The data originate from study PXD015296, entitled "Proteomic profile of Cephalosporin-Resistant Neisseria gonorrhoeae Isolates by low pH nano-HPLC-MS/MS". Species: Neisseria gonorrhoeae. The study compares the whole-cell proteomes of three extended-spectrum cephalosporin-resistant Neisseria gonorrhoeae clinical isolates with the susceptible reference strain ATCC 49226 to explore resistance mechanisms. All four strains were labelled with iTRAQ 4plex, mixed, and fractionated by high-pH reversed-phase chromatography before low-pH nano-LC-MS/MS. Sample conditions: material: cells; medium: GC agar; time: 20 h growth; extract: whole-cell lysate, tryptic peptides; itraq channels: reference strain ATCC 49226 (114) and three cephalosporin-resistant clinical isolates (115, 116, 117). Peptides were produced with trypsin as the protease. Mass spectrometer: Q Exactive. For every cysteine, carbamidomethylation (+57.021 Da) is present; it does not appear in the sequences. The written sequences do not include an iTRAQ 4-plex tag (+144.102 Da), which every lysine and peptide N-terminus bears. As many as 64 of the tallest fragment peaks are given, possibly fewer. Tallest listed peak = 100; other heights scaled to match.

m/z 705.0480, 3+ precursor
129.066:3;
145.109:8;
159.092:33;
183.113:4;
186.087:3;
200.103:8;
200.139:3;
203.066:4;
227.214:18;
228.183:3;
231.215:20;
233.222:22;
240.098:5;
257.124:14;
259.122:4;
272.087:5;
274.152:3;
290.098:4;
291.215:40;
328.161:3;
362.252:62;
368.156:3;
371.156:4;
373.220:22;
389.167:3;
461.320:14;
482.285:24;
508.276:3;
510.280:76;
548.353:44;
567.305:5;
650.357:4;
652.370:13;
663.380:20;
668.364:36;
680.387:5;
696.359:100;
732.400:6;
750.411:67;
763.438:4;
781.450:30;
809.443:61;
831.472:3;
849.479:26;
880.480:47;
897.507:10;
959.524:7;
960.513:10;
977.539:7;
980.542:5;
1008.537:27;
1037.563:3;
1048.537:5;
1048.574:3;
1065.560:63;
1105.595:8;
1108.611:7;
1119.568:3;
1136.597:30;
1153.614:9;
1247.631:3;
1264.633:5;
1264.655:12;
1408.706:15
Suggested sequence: LN[+0.9840]HWIAQGAQVSDSVAK (prob. 0.98)
Modified residues: deamidation on N2
Formula: C88[13C]6H149N25[15N]2O28
Monoisotopic mass: 2112.1207 Da
Error: +0.7 ppm
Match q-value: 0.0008
Organism: Neisseria gonorrhoeae
Neutral mass: 2112.122 Da
Fragment annotation:
ion	m/z
int GA	129.07
cleaved tag	145.11
immonium W	159.09
int QG	186.09
int AQ	200.10
int SD	203.07
int AQG	257.12
int SDS-H2O	272.09
int SDS	290.10
y1+	291.22
int AQGA	328.16
y2+	362.25
b2+	373.22
int VSDS	389.17
y3+	461.32
a3+	482.29
b3+	510.28
y4+	548.35
y5+	663.38
a4+	668.36
b4+	696.36
y6-H2O+	732.40
y6+	750.41
a5+	781.45
b5+	809.44
y7-H2O+	831.47
y7+	849.48
b6+	880.48
y8-H2O+	959.52
y8-NH3+	960.51
y8+	977.54
a7+	980.54
b7+	1008.54
a8+	1037.56
b8-NH3+	1048.54
y9+	1048.57
b8+	1065.56
y10+	1105.60
b9-NH3+	1119.57
b9+	1136.60
b10-NH3+	1247.63
b10+	1264.66